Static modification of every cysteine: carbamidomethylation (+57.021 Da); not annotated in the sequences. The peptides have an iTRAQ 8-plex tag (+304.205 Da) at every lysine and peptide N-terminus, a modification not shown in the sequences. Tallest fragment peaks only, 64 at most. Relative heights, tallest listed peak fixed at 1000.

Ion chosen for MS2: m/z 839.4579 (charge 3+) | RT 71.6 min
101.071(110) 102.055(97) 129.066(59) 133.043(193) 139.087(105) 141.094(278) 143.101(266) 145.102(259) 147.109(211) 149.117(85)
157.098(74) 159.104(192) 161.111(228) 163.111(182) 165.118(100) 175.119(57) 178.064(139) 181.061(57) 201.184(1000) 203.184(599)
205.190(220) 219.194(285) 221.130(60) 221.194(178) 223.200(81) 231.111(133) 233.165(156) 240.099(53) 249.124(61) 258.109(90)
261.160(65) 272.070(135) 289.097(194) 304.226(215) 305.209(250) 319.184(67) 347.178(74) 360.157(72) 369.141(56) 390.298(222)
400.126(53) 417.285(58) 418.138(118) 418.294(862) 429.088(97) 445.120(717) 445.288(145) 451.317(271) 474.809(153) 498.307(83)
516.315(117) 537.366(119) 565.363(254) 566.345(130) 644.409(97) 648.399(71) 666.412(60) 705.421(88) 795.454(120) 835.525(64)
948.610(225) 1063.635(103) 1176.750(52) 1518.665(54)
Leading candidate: LFTECQEQLDILRDK (high, 99%)
PTMs: only the fixed ones | Molecular formula: C96[13C]14H182N28[15N]2O34S | Monoisotopic mass: 2515.3566 Da | Mass error: -1.9 ppm | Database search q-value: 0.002 | Observed mass: 2515.352 Da
Annotation:
101.071(110)[immonium Q] 102.055(97)[immonium E] 129.066(59)[?] 133.043(193)[immonium C(cam)] 139.087(105)[?] 141.094(278)[?] 143.101(266)[?] 145.102(259)[?] 147.109(211)[?] 149.117(85)[?]
157.098(74)[?] 159.104(192)[?] 161.111(228)[?] 163.111(182)[?] 165.118(100)[?] 175.119(57)[?] 178.064(139)[?] 181.061(57)[?] 201.184(1000)[?] 203.184(599)[?]
205.190(220)[?] 219.194(285)[?] 221.130(60)[?] 221.194(178)[?] 223.200(81)[?] 231.111(133)[?] 233.165(156)[?] 240.099(53)[?] 249.124(61)[?] 258.109(90)[?]
261.160(65)[?] 272.070(135)[?] 289.097(194)[?] 304.226(215)[?] 305.209(250)[tag ion] 319.184(67)[?] 347.178(74)[?] 360.157(72)[?] 369.141(56)[?] 390.298(222)[a1]
400.126(53)[int ECQ-H2O] 417.285(58)[?] 418.138(118)[int ECQ] 418.294(862)[b1] 429.088(97)[?] 445.120(717)[?] 445.288(145)[?] 451.317(271)[y1] 474.809(153)[y5++] 498.307(83)[int DILR]
516.315(117)[?] 537.366(119)[a2] 565.363(254)[b2] 566.345(130)[y2] 644.409(97)[?] 648.399(71)[b3-H2O] 666.412(60)[b3] 705.421(88)[y3-NH3] 795.454(120)[b4] 835.525(64)[y4]
948.610(225)[y5] 1063.635(103)[y6] 1176.750(52)[?] 1518.665(54)[?]

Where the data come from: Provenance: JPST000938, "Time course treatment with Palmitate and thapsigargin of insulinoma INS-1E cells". Sample: Rattus rattus. Sample details: material: INS-1E insulinoma cells; strain: INS-1E. Protease for the digest: trypsin. The instrument was LTQ Orbitrap Velos, and the fragmentation method was HCD.